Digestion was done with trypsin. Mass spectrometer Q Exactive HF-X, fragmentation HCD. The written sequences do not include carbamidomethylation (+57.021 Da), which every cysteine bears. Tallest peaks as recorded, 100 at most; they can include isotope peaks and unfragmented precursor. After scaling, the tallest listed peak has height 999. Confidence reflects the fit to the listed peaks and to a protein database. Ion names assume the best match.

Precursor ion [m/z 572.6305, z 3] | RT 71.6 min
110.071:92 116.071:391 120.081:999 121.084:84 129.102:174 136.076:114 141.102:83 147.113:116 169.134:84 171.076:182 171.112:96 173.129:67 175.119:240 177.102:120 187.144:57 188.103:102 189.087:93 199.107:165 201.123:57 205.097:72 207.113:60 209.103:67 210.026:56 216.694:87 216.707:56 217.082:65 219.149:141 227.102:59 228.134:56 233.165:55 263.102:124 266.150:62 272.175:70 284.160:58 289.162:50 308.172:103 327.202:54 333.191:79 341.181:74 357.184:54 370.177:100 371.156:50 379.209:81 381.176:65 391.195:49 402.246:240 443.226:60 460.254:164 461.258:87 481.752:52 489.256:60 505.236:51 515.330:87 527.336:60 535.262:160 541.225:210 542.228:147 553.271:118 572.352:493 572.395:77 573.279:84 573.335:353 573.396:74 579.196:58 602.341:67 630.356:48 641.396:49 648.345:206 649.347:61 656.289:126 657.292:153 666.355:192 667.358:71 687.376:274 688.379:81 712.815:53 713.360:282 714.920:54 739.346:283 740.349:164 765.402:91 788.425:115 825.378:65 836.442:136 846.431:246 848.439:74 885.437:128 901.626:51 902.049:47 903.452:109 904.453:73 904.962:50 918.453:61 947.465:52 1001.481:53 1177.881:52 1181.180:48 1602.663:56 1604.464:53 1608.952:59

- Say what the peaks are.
  175.119 is y1 +R, 402.246 is y3 +QV, 515.330 is y4 +I, 687.376 is y6 +DG, 788.425 is y7 +T, 903.452 is y8 +D, 171.112 is b2 +VA, 308.172 is b3 +H, 379.209 is b4 +A, 553.271 is b6 +SS, 666.355 is b7 +L, 885.437 is y8-H2O, 443.226 is y8-H2O 2+, 535.262 is b6-H2O, 648.345 is b7-H2O, 110.071 is immonium H, 120.081 is immonium F, 121.084 is immonium F isotope, 649.347 is b7-H2O isotope, 667.358 is b7 isotope, 688.379 is y6 isotope, 904.453 is y8 isotope

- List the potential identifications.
  - VAHASSLFDTDGIQVR | very strong, 98%

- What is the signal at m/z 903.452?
  m/z 903.452 represents y8, namely the last 8 residues (DTDGIQVR), charge 1+.